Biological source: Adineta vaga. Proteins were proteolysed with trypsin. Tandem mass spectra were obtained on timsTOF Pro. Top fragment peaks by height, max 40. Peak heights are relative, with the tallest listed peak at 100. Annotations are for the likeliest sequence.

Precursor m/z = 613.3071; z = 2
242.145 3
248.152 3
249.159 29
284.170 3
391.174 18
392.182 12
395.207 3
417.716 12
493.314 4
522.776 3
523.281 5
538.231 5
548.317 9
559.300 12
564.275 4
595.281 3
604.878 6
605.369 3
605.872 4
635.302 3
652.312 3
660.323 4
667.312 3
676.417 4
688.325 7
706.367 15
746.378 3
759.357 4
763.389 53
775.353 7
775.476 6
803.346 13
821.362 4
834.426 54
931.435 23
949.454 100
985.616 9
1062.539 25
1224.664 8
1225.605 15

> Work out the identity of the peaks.
284.17: y2 +HK, 559.30: y4 +FQ, 706.37: y5 +F, 763.39: y6 +G, 834.43: y7 +A, 417.72: y7++, 949.45: y8 +D, 1062.54: y9 +L, 392.18: b3 +YLD, 667.31: b6 +AGF, 395.21: y3-NH3, 931.44: y8-H2O, 249.16: a2, 1225.61: prec

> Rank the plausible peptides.
YLDAGFFQHK, confident

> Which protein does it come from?
Transmembrane 9 superfamily member (IZO911_LOCUS24803, A0A818Z0L0, Adineta steineri), residues 202 to 211 (shared; other genes: 2).